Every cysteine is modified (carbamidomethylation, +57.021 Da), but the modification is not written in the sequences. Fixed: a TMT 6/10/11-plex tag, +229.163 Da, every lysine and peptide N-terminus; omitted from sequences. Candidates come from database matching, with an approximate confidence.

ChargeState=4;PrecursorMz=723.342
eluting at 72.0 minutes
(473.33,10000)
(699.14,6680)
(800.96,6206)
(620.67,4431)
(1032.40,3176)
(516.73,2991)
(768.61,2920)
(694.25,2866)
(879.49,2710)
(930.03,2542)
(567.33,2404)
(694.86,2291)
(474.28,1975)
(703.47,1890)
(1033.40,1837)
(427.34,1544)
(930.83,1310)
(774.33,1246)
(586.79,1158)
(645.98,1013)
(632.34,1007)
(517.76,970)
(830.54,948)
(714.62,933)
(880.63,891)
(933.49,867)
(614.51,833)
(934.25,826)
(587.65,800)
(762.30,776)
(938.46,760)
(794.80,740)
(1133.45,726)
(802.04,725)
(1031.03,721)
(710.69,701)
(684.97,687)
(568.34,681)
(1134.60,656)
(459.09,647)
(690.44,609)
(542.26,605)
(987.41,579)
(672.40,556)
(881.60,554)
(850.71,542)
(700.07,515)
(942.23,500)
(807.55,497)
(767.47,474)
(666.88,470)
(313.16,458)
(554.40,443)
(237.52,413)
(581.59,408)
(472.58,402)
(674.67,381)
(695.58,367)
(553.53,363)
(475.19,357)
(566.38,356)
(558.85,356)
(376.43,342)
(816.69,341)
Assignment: SDAEEDGVTGS[Phospho]QDEEDSKPK 95%
Formula: C107[13C]12H192N26[15N]3O51P
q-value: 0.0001
Order taken from the database: S1-E4, E5-G7, G10-S11, E14-D16, P19-K20
Assigned peaks:
| m/z | ion |
|---|---|
| 473.33 | y2+ |
| 474.28 | y2+ 13C |
| 516.73 | b8++ or y5++ |
| 567.33 | b9++ |
| 586.79 | b10-H2O++ or y11+++ |
| 620.67 | y12+++ or y13-H3PO4+++ |
| 632.34 | b4+ |
| 645.98 | y7++ |
| 694.25 | b12-H3PO4++ |
| 699.14 | prec-H3PO4++++ |
| 703.47 | y8++ |
| 767.47 | y9++ |
| 800.96 | b13++ |
| 830.54 | y3+ |
| 879.49 | y11++ |
| 930.03 | y12++ or b15++ |
| 933.49 | b7+ |
| 938.46 | b16-H3PO4++ |
| 987.41 | b16++ |
| 1031.03 | b17++ |
| 1032.40 | b8+ |
| 1033.40 | b8+ 13C |
| 1133.45 | b9+ |
| 1134.60 | b9+ 13C |

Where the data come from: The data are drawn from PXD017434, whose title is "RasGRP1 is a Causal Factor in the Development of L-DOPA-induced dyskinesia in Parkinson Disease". The sample derives from Mus musculus. The sample: material: striatum; treatment: L-DOPA; extract: phosphopeptide enrichment (Fe-NTA). The proteins were cleaved with trypsin. The peptide ions were fragmented by CID; the mass spectrometer was Orbitrap Fusion. Fragment masses are of low resolution, good to about 0.5 m/z.